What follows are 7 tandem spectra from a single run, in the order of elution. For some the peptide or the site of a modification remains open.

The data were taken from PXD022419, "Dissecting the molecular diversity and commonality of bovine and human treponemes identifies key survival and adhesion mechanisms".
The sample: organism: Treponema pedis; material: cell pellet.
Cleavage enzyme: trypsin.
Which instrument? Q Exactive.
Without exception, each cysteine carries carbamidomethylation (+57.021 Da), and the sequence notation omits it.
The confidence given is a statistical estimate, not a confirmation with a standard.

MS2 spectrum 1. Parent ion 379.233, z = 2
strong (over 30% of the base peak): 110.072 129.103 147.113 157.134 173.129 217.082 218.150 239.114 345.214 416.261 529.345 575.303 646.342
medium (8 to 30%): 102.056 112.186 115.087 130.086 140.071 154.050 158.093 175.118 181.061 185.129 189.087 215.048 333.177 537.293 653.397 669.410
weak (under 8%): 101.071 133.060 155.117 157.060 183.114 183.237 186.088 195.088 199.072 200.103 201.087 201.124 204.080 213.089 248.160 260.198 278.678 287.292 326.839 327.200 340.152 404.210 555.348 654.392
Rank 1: KKPADAK (60%); alternatively another sequence or form (40%)
What each peak is:
* 129.103 = y1-H2O
* 130.086 = y1-NH3
* 147.113 = y1
* 201.124 = y2-NH3
* 218.150 = y2
* 333.177 = y3
* 404.210 = y4

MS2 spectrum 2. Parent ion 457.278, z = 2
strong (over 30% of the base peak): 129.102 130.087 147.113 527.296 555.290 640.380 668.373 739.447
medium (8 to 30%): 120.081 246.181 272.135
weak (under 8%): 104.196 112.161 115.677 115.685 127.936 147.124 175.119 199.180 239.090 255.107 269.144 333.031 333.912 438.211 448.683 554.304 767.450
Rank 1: RDPSVLVK (70%); alternatively another sequence or form (30%)
What each peak is:
* 129.102 = y1-H2O
* 130.087 = y1-NH3
* 147.113 = y1
* 246.181 = y2
* 255.107 = b2-NH3
* 269.144 = b5-H2O^2+
* 272.135 = b2
* 438.211 = b4-H2O
* 527.296 = a5
* 555.290 = b5
* 640.380 = a6
* 668.373 = b6

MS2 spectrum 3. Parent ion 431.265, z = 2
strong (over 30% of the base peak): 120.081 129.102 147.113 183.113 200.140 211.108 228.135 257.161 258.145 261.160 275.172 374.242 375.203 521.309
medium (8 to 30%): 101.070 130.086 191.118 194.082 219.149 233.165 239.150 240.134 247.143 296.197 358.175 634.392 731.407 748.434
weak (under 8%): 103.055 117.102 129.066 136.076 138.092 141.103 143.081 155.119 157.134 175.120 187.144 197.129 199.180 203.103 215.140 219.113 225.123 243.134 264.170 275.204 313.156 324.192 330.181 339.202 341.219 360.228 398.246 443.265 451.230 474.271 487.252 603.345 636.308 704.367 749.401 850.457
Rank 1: LNIFVQK (95%)
Modified residues: none
Monoisotopic mass: 860.5120 Da
What each peak is:
* 101.070 = immonium Q
* 120.081 = immonium F
* 129.102 = y1-H2O
* 130.086 = y1-NH3
* 147.113 = y1
* 200.140 = a2
* 211.108 = b2-NH3
* 219.149 = internal FV-CO
* 228.135 = b2
* 247.143 = internal FV
* 257.161 = y2-H2O
* 258.145 = y2-NH3
* 261.160 = y4^2+
* 275.172 = y2
* 324.192 = b3-NH3
* 341.219 = b3
* 360.228 = internal IFV
* 374.242 = y3
* 375.203 = internal NIF
* 474.271 = internal NIFV
* 521.309 = y4
* 634.392 = y5
* 731.407 = y6-NH3
* 748.434 = y6

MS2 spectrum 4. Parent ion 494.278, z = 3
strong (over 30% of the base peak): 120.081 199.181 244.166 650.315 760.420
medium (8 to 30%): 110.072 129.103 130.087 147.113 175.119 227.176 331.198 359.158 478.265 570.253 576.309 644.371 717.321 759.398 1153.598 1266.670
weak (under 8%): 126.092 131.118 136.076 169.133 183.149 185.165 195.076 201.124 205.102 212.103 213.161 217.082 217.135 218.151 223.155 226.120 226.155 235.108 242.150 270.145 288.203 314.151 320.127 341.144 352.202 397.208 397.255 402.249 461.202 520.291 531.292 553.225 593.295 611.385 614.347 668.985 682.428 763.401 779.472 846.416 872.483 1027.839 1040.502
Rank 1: IQLMDTPATLHIK (75%); alternatively another sequence or form (25%)
What each peak is:
* 110.072 = immonium H
* 129.103 = y1-H2O
* 130.087 = y1-NH3
* 147.113 = y1
* 242.150 = b2
* 397.255 = y3
* 611.385 = y5
* 682.428 = y6
* 779.472 = y7
Likely interfering peptide: KDDPNFLGDFSPK/3 at m/z 493.91, with y2 244.166, y3 331.198, b3 359.158, y4 478.265, b5 570.253, y5 593.295, y6 650.315, b6 717.321, y7 763.401

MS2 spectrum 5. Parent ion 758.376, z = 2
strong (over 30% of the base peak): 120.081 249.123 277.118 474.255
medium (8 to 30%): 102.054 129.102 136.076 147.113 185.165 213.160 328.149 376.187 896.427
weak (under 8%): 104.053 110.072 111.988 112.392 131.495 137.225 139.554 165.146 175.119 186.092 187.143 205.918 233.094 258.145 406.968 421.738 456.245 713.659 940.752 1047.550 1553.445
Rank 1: FEVLMTASYPTEK (80%); alternatively another sequence or form (20%)
What each peak is:
* 102.054 = immonium E
* 104.053 = immonium M
* 120.081 = immonium F
* 129.102 = y1-H2O
* 136.076 = immonium Y
* 147.113 = y1
* 185.165 = internal VL-CO
* 213.160 = internal VL
* 233.094 = internal MT
* 249.123 = a2
* 258.145 = y2-H2O
* 277.118 = b2
* 328.149 = internal PTE
* 376.187 = b3
* 456.245 = y4-H2O
* 474.255 = y4
* 896.427 = y8

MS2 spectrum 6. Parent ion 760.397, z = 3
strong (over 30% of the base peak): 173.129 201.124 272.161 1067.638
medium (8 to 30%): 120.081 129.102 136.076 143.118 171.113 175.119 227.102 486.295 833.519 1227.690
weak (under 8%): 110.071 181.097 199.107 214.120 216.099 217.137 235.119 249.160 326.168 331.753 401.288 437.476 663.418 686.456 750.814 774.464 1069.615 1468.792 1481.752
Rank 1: no reliable match
A peptide near this m/z would explain some peaks: SIAVNTYGM[Oxidation]NFPHGLYVLIR/3 at m/z 761.07, with y1 175.119, b2 201.124, b3 272.161, y3 401.288, y5 663.418, y7 833.519, y9 1067.638

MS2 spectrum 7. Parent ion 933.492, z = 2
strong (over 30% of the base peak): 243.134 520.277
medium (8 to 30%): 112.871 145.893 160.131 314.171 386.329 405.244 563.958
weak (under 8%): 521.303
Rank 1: IEAIDMVIANLYPFEK (60%); alternatively another sequence or form (40%)
What each peak is:
* 243.134 = b2
* 314.171 = b3
* 520.277 = y4